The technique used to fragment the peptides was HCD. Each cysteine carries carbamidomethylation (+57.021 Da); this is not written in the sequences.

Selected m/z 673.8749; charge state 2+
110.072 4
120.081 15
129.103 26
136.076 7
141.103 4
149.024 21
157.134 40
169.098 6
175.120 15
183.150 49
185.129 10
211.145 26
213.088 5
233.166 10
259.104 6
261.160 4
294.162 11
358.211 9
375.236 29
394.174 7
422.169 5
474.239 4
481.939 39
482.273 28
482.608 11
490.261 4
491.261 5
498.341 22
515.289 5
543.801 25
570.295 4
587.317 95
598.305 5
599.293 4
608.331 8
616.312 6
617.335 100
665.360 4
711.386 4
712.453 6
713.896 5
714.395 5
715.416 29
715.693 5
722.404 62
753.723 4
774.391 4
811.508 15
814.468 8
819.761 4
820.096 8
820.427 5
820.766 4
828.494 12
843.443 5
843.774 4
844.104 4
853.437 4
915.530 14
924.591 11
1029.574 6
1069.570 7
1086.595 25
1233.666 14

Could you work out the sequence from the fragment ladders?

The uncharged mass of the precursor at m/z 673.8749 (2+) is 1345.735 Da.

Reading the y ions from the C-terminus, with water plus a proton (19.018) as the start:
y1 175.120: +156.102 = R
y3 375.236: +200.116 = a gap, perhaps L/I + S, or T + V
y4 490.261: +115.025 = D
y5 587.317: +97.056 = P
y6 715.416: +128.099 = K
y7 828.494: +113.078 = L/I
y8 915.530: +87.036 = S
y9 1029.574: +114.044 = N
y10 1086.595: +57.021 = G
y11 1233.666: +147.071 = F
Step from the final y ion to the whole peptide (MH+): 113.08 = L/I

The steps fix LFGNSLKPD{200.116}R, where a mass stands for residues that they leave open. Mass does not tell L from I, so L stands for either.

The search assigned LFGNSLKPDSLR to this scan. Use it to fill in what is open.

200.116: SL, 200.116 by calculation
Calculated mass 1345.735 Da; observed 1345.735 Da.

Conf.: 0.99
Fragment ions: 175.120 y1 | 375.236 y3 | 490.261 y4 | 587.317 y5 | 715.416 y6 | 358.211 y6(2+) | 828.494 y7 | 915.530 y8 | 1029.574 y9 | 515.289 y9(2+) | 1086.595 y10 | 543.801 y10(2+) | 1233.666 y11 | 617.335 y11(2+) | 261.160 b2 | 570.295 y5-17 | 1069.570 y10-17 | 608.331 y11-18(2+) | 233.166 a2 | 665.360 parent-17(2+) | 213.088 PD internal | 259.104 GNS internal | 120.081 immonium F